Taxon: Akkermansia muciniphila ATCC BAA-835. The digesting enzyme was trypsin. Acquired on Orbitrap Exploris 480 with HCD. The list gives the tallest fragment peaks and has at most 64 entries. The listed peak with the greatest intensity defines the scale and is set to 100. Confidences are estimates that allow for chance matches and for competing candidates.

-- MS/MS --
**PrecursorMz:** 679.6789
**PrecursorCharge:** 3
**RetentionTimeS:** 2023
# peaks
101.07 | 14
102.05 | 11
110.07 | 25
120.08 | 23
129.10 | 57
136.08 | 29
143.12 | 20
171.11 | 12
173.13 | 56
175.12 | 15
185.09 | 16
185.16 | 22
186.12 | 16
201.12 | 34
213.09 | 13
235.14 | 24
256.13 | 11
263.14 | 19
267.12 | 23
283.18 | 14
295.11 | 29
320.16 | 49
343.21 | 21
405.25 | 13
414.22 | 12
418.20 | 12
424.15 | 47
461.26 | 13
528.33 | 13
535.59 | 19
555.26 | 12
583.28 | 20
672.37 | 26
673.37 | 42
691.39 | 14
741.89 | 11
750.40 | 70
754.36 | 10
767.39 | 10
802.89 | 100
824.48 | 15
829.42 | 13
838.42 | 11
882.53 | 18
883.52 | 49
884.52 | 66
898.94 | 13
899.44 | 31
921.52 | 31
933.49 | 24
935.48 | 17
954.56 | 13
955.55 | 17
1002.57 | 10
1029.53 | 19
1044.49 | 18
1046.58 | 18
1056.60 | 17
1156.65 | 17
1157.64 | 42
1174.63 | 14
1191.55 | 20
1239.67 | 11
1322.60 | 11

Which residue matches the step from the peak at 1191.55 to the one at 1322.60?
A gap of 131.05 fits methionine (M), residue mass 131.04.

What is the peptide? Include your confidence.
VYGIPGKMFGGDLFHEGGR, probability 90%

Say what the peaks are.
| m/z | ion |
|---|---|
| 102.05 | E immonium |
| 110.07 | H immonium |
| 120.08 | F immonium |
| 136.08 | Y immonium |
| 175.12 | y1 |
| 235.14 | a2 |
| 263.14 | b2 |
| 283.18 | internal-PGK |
| 320.16 | b3 |
| 414.22 | internal-PGKM |
| 418.20 | y4 |
| 555.26 | y5 |
| 754.36 | y14++ |
| 802.89 | y15++ |
| 829.42 | b8-NH3 |
| 1044.49 | y10 |
| 1191.55 | y11 |
| 1322.60 | y12 |

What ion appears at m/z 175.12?
The peak at m/z 175.12 comes from y1, that is, the last residue (R), charge 1+.